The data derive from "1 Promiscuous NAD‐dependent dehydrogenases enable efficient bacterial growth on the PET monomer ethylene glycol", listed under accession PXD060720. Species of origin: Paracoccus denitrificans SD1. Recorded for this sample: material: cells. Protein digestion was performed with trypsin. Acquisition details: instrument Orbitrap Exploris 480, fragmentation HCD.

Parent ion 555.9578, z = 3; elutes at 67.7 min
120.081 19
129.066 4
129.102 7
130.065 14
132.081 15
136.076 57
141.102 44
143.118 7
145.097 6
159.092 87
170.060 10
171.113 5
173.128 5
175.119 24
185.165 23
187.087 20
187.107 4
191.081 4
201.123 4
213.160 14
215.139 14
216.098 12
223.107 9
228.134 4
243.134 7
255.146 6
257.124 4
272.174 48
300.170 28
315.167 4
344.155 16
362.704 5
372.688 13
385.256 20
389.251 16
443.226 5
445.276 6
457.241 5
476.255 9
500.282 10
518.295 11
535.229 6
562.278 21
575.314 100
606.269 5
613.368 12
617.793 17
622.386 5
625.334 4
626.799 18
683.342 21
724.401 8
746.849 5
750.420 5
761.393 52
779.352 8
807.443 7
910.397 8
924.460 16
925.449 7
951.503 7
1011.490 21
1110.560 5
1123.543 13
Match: VLSQQVSYWGETLR
Probability correct: 99%
Formula: C75H116N20O23; Cleavages seen: 9 of 13; Protein match: Poly(R)-hydroxyalkanoic acid synthase, class I (Pden_0958, A1B0M5); Position in protein: 251-264; Observed mass: 1664.852 Da
Assignments: 175.119 y1 +R; 389.251 y3 +TL; 518.295 y4 +E; 575.314 y5 +G; 761.393 y6 +W; 924.460 y7 +Y; 1011.490 y8 +S; 1110.560 y9 +V; 213.160 b2 +VL; 500.282 y4-H2O; 372.688 y6-NH3++; 724.401 b7-H2O; 185.165 a2; 173.128 int(LS-CO); 187.107 int(VS); 201.123 int(LS); 215.139 int(TL); 216.098 int(SQ); 228.134 int(QV); 257.124 int(QQ); 315.167 int(QVS); 344.155 int(SQQ); 443.226 int(SQQV); 457.241 int(LSQQ); 136.076 immonium Y; 159.092 immonium W